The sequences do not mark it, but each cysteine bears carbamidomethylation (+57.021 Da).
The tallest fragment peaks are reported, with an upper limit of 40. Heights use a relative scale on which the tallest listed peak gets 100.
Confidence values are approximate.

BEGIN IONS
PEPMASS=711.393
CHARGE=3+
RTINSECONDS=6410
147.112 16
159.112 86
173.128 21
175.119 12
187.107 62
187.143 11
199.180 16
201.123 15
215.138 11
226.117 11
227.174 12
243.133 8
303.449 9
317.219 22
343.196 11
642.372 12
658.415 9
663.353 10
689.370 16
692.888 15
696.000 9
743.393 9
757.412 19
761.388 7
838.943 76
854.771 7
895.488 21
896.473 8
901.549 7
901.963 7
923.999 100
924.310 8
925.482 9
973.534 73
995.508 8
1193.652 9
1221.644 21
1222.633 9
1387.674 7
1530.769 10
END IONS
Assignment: SVVGIYETPRETVAAIEGLK
Reliability: firm
Lower-ranked matches: -
Mods: none; Protein match: Stress response protein (BATR1942_11935, A0ABM5LZG3); Stretches of unproven order: S1-V2, P9-E17, G18-L19
Fragment assignments: 147.112: y1; 159.112: y3++; 173.128: internal-TV-CO; 187.107: b2; 201.123: internal-TV; 215.138: internal-IE-CO; 243.133: internal-IE; 317.219: y3; 343.196: b4; 642.372: y12++; 692.888: y13++; 757.412: y14++; 838.943: y15++; 895.488: y16++; 923.999: y17++; 973.534: y18++

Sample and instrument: Taxon: Bacillus atrophaeus ATCC 9372. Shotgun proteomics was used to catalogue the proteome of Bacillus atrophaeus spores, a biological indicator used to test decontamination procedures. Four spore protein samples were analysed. The sample: strain: ATCC 9372; material: spores; extract: SDS-PAGE single band, trypsin digest. Proteolysis: trypsin. What were the spectra measured on? Q Exactive HF.